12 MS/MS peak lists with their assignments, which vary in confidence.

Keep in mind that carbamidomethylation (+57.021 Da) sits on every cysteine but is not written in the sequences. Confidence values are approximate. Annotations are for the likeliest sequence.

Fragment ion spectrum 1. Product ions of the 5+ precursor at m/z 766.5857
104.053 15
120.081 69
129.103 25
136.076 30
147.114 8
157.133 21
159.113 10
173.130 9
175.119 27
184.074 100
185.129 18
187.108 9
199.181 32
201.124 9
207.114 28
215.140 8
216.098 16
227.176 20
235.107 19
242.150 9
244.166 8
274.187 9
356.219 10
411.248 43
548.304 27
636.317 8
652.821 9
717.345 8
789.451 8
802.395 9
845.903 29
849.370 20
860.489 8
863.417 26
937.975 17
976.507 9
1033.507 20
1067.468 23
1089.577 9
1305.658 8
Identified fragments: y1 +R = 175.119; y2 +V = 274.187; y3 +H = 411.248; y4 +H = 548.304; y6 +QL = 789.451; y8 +ED = 1033.507; y11++ +GDV = 652.821; y12++ +E = 717.345; y14++ +GL = 802.395; y15++ +S = 845.903; y17++ +AI = 937.975; b2 +SF = 235.107; b8 = 849.370; b10 +FA = 1067.468; a2 = 207.114; internal-AL-CO = 157.133; internal-IS-CO = 173.130; internal-AL = 185.129; internal-IS = 201.124; internal-NT = 216.098; internal-QL = 242.150; imm. M = 104.053; imm. F = 120.081
Matches:
* SFADKANDFALALNTMQLAISGLEGDVEDQLHHVR via the M+3 peak 80%
* SFADKANDFALALN[Deamidated]TMQLAISGLEGDVEDQLHHVR via the M+2 peak 10%
A deamidated peptide is hard to tell from a heavier isotope of the unmodified one.
Organism: Neurospora crassa

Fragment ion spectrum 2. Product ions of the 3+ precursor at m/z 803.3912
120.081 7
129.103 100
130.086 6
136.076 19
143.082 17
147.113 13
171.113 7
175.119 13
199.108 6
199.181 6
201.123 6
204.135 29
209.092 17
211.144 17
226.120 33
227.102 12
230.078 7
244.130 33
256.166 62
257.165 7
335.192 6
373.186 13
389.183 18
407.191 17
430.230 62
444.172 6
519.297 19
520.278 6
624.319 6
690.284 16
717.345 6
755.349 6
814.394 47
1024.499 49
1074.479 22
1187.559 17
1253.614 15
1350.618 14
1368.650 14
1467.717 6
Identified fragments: y1 +K = 147.113; y2 +G = 204.135; y4 +PE = 430.230; y7 +TGE = 717.345; y8 +P = 814.394; y12 = 1253.614; y13 +D = 1368.650; b2 +DK = 244.130; b3 +Y = 407.191; b4 +L = 520.278; y1-H2O = 129.103; y1-NH3 = 130.086; y10-H2O = 1024.499; y13-H2O = 1350.618; b2-H2O = 226.120; b2-NH3 = 227.102; b3-H2O = 389.183; internal-PT-CO = 171.113; internal-PT = 199.108; internal-LS = 201.123; imm. F = 120.081; imm. Y = 136.076
Matches:
* DKYLSFERDPNLDPTGEPEGK via the M+1 peak 95%
Explained intensity: 66%; Bonds covered: 10 of 20; Organism: Neurospora crassa

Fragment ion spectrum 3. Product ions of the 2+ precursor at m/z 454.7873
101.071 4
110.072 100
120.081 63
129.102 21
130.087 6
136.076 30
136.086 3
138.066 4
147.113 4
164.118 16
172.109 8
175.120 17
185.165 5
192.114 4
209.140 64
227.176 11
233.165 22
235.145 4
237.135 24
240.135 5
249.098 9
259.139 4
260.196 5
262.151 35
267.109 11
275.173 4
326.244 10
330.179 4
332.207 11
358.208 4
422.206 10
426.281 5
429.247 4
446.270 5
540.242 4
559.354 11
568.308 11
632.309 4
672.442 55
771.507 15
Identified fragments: none
Matches: no reliable match

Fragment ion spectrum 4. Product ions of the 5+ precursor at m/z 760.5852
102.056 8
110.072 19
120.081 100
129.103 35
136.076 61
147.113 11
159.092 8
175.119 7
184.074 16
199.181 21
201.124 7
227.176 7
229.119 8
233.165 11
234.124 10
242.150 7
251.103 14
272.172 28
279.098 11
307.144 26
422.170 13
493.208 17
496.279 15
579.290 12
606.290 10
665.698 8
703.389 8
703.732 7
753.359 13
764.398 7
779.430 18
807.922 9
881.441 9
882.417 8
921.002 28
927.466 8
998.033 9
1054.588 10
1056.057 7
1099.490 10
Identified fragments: y1 +K = 147.113; y2 +C = 307.144; y3 +D = 422.170; y4 +A = 493.208; y5 +L = 606.290; y6 +F = 753.359; y7 +E = 882.417; b2 +LI = 227.176; b16++ = 921.002; b18++ +PG = 998.033; b18+++ = 665.698; b19++ +L = 1054.588; b19+++ = 703.389; b21+++ +LD = 779.430; y1-H2O = 129.103; a2 = 199.181; internal-IS = 201.124; internal-LD = 229.119; internal-PGLLD = 496.279; imm. E = 102.056; imm. H = 110.072; imm. F = 120.081
Matches:
* LISLHSRPELLESHLDPGLLDAFSSSTEFLADCK via the M+1 peak 90%
Explained intensity: 62%; Bonds covered: 12 of 33; Organism: Neurospora crassa

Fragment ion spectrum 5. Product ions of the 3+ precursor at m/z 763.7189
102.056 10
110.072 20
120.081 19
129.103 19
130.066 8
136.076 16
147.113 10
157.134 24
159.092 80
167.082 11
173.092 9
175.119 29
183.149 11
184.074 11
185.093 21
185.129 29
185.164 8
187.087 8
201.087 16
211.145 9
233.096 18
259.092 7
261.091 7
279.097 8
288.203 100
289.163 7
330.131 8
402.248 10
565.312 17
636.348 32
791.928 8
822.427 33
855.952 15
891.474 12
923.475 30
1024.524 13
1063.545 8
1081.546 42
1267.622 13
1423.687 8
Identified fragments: y1 +R = 175.119; y2 +I = 288.203; y17++ = 923.475; b2 +IA = 185.129; y17-CH4SO++ = 891.474; a2 = 157.134; internal-AEE = 330.131; imm. E = 102.056
Matches:
* IAEEAGACAVM[Oxidation]ALERIPSDIR via the M+1 peak 60%

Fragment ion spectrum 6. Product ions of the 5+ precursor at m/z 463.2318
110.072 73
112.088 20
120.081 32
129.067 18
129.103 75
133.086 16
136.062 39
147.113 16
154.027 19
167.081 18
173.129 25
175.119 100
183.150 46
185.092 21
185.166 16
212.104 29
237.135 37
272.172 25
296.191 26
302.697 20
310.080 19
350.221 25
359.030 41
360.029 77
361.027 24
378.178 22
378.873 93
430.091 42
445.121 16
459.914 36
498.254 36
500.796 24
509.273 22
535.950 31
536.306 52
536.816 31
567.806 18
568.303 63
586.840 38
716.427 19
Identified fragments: y1 +R = 175.119; y2 +P = 272.172; y6 = 716.427; y8++ +QR = 500.796; y9++ +A = 536.306; y10++ +T = 586.840; b3 +IVH = 350.221; a2 = 185.166; imm. H = 110.072; imm. R-NH3 = 112.088
Matches:
* IVHVSTS[Phospho]SSCTAQRPPHLPR via the M+2 peak 25%
* IVHVS[Phospho]TSSSCTAQRPPHLPR via the M+2 peak 25%
* IVHVST[Phospho]SSSCTAQRPPHLPR via the M+2 peak 15%
* IVHVSTSS[Phospho]SCTAQRPPHLPR via the M+2 peak 15%
These differ only in where the modification sits.
Organism: Neurospora crassa

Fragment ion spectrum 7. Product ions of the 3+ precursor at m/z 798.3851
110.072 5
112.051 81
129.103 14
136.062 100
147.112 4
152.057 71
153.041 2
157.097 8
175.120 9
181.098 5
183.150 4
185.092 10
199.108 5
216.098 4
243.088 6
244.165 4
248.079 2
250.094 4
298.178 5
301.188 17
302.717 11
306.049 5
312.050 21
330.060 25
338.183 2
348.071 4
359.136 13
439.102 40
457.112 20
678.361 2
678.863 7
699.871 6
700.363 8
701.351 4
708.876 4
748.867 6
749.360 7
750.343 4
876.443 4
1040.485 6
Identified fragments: none
Matches: no peptide assigned

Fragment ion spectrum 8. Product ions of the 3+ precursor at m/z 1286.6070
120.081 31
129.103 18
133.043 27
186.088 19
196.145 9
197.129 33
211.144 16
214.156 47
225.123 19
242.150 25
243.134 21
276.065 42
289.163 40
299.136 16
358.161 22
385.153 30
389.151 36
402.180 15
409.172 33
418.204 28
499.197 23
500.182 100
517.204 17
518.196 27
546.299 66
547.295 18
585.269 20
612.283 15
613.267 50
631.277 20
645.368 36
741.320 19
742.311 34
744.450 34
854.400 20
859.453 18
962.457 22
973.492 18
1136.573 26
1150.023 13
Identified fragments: y2 +NR = 289.163; y3 +E = 418.204; y4 +K = 546.299; y5 +V = 645.368; y6 +V = 744.450; y7 +D = 859.453; y8 +N = 973.492; y9 +Y = 1136.573; b2 +QL = 242.150; b3 +C = 402.180; b4 +D = 517.204; b2-NH3 = 225.123; b3-NH3 = 385.153; b4-H2O = 499.197; b4-NH3 = 500.182; b5-H2O = 612.283; b5-NH3 = 613.267; b6-H2O = 741.320; b6-NH3 = 742.311; b7-H2O = 854.400; a2 = 214.156; internal-PL = 211.144; internal-LE = 243.134; internal-CD = 276.065; internal-DLE = 358.161; internal-LCD = 389.151; imm. F = 120.081; imm. C(cam) = 133.043
Matches:
* QLCDLELILN[Deamidated]GGFSPLEGFMNQEDYNDVVKENR 50%
* QLCDLELILNGGFSPLEGFMNQEDYNDVVKENR via the M+1 peak 25%
* QLCDLELILNGGFSPLEGFMN[Deamidated]QEDYNDVVKENR 10%
A deamidated peptide is hard to tell from a heavier isotope of the unmodified one.
Organism: Neurospora crassa

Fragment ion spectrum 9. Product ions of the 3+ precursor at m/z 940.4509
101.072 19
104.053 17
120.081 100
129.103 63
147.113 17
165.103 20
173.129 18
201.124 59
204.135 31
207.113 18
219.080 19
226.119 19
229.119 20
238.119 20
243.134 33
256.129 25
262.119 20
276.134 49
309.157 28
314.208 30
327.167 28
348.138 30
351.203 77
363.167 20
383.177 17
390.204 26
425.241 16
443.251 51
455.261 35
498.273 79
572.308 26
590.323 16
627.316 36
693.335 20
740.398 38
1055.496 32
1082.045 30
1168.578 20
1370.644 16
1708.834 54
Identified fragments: y6 = 693.335; y9 +SFQ = 1055.496; y10 +I = 1168.578; y12 +SD = 1370.644; y15 +PQI = 1708.834; y20++ = 1082.045; b2 +MS = 219.080; b3-H2O = 348.138; internal-PGT-H2O = 238.119; internal-PGT = 256.129; internal-PGTA = 327.167; internal-SFQ = 363.167; internal-PGTAK = 455.261; imm. Q = 101.072; imm. M = 104.053; imm. F = 120.081
Matches:
* MSFQYPGTAKPQISDISFQCSLGSR[Methyl] 35%

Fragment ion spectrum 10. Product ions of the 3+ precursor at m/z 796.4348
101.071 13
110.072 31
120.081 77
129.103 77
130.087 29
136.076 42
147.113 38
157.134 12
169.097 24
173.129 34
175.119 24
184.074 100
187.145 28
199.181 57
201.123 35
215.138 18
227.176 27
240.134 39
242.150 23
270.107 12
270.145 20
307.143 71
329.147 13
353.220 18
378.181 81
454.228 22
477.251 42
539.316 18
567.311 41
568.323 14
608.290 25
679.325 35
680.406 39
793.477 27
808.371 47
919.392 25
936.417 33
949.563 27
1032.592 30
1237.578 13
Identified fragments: y1 +K = 147.113; y2 +C = 307.143; y3 +A = 378.181; y4 +V = 477.251; y5 +M = 608.290; y6 +A = 679.325; y7 +E = 808.371; y8 +Q = 936.417; y11 +STI = 1237.578; b2 +LL = 227.176; b6 = 567.311; b7 +I = 680.406; b8 +I = 793.477; b10 +GV = 949.563; y1-H2O = 129.103; y1-NH3 = 130.087; y8-NH3 = 919.392; b11-H2O = 1032.592; a2 = 199.181; a6 = 539.316; internal-VT-CO = 173.129; internal-TI-CO = 187.145; internal-VT = 201.123; internal-TI = 215.138; internal-IQ = 242.150; internal-GPD = 270.107; internal-QEA = 329.147; imm. Q = 101.071
Matches:
* LLGPDAIIGVTVSTIQEAMVACK via the M+1 peak 99%
Explained intensity: 69%; Bonds covered: 14 of 22; Organism: Neurospora crassa

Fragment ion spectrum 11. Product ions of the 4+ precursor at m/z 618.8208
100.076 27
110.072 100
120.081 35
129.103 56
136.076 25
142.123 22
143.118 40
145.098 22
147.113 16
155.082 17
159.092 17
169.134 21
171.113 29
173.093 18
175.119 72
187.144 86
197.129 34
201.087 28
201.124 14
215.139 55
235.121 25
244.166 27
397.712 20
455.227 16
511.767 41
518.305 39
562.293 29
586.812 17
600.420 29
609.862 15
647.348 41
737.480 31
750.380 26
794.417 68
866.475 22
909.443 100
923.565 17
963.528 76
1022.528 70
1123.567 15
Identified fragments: y1 +R = 175.119; y8 = 866.475; y9 +P = 963.528; b2 +AT = 173.093; b2-H2O = 155.082; a2 = 145.098; imm. H = 110.072; imm. Y = 136.076
Matches:
* ATDSPYGGRGPPITHPSAGISYLR via the M+2 peak 60%

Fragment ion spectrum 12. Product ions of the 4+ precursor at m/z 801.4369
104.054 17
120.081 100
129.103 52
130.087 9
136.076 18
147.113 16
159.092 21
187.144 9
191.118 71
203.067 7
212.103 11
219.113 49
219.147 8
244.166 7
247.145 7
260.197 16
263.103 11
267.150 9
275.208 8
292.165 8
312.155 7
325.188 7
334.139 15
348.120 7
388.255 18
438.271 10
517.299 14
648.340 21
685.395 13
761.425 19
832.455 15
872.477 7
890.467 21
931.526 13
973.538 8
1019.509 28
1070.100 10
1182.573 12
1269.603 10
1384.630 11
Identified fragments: y1 +K = 147.113; y2 +K = 275.208; y3 +Y = 438.271; y15++ = 872.477; y19++ = 1070.100; b7 = 685.395; b8 +F = 832.455; b9 +V = 931.526; y1-H2O = 129.103; y1-NH3 = 130.087; b3-H2O++ = 120.081; internal-PNL = 325.188; imm. M = 104.054; imm. Y = 136.076
Matches:
* KAGIDTVFVMPNLAPRPVVTVDEALEYKK via the M+2 peak 75%
* KAGIDTVFVMPN[Deamidated]LAPRPVVTVDEALEYKK via the M+1 peak 15%
A deamidated peptide is hard to tell from a heavier isotope of the unmodified one.
Organism: Neurospora crassa

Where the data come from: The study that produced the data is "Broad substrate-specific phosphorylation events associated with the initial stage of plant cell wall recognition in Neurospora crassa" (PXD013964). The sample derives from Neurospora crassa. The digestion used trypsin. Run on Q Exactive.